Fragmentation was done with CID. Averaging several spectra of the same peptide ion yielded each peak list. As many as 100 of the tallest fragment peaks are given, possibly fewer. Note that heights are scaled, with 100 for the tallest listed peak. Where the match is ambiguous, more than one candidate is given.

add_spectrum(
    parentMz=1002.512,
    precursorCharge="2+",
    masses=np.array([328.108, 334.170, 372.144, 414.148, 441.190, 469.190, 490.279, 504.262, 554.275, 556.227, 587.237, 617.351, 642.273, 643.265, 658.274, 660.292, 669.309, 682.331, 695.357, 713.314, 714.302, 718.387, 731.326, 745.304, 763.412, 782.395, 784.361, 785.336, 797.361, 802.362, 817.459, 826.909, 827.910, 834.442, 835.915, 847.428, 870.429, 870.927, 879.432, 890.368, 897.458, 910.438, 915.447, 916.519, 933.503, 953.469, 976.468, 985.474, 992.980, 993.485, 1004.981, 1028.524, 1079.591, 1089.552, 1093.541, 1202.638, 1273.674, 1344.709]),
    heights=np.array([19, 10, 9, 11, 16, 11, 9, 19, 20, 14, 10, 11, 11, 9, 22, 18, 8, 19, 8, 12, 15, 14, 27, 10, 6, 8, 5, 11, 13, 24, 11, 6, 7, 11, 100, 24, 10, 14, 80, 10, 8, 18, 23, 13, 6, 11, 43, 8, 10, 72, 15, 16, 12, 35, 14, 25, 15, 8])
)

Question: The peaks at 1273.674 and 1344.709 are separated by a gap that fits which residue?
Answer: The gap amounts to 71.035; the matching residue is alanine (A) at residue mass 71.037.

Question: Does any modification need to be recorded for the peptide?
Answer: Nope.

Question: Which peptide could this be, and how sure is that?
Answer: VFSPNDAALLEEDLETLK
Match confidence: 0.99
Runners-up: n/a

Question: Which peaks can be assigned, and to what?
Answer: 334.170 b3; 372.144 internal-NDAA; 490.279 y4; 642.273 b6-H2O; 643.265 b6-NH3; 660.292 b6; 713.314 b7-H2O; 714.302 b7-NH3; 718.387 y6; 731.326 b7; 784.361 b8-H2O; 785.336 b8-NH3; 802.362 b8; 826.909 y15-H2O²⁺; 835.915 y15²⁺; 847.428 y7; 870.429 y16-H2O²⁺; 870.927 y16-NH3²⁺; 879.432 y16²⁺; 915.447 b9; 976.468 y8; 993.485 parent-H2O²⁺; 1028.524 b10; 1089.552 y9; 1202.638 y10; 1273.674 y11; 1344.709 y12

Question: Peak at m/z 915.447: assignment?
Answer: m/z 915.447 is labelled b9, which refers to the first 9 residues (VFSPNDAAL), charge 1+.

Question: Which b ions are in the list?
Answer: b3, b6, b7, b8, b9 and b10.

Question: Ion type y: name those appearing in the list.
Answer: y4, y6, y7, y8, y9, y10, y11, y12, y15 and y16.

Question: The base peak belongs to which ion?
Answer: For m/z 835.915, the assignment is y15²⁺: the last 15 residues (PNDAALLEEDLETLK), charge 2+.